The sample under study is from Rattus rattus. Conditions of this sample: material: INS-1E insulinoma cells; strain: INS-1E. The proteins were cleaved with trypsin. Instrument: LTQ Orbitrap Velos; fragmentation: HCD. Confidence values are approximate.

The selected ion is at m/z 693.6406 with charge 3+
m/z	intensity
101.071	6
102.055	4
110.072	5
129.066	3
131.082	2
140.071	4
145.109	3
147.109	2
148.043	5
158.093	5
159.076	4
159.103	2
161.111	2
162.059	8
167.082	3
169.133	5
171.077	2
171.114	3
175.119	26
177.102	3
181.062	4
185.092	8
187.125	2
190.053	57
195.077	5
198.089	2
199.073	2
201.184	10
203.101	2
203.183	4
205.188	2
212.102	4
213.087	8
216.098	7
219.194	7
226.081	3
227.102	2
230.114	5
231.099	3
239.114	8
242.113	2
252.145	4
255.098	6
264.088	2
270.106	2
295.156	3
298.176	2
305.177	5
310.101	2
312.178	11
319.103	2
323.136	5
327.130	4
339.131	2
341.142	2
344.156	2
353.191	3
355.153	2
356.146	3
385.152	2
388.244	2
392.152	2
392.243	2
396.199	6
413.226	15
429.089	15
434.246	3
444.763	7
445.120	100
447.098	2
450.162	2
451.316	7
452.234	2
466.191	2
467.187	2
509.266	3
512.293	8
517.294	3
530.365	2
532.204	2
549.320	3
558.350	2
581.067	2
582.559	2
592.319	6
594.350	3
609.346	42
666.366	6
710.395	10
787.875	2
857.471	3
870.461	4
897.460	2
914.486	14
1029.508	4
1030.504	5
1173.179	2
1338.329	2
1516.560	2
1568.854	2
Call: [Acetyl]-M[Oxidation]ETQNTGTEDGFTPVTHR
Estimated confidence: high, 99%
Mods: acetylation on the N-terminus and oxidation on M1
Calculated mass: 2077.9011 Da
Error: -0.5 ppm
Intensity explained: 42%
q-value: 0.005
Order not shown by the fragments: E2-E9
What each peak is: [(175.12, "y1"), (312.18, "y2"), (413.23, "y3"), (512.29, "y4"), (609.35, "y5"), (305.18, "y5^2"), (710.40, "y6"), (857.47, "y7"), (914.49, "y8"), (1029.51, "y9"), (190.05, "b1"), (158.09, "y1-NH3"), (396.20, "y3-NH3"), (592.32, "y5-NH3"), (897.46, "y8-NH3"), (255.10, "b2-CH4SO"), (356.15, "b3-CH4SO"), (162.06, "a1"), (392.15, "a3"), (298.18, "internal TPV"), (344.16, "internal TQN"), (101.07, "immonium Q"), (102.06, "immonium E"), (110.07, "immonium H"), (1030.50, "y9+i")]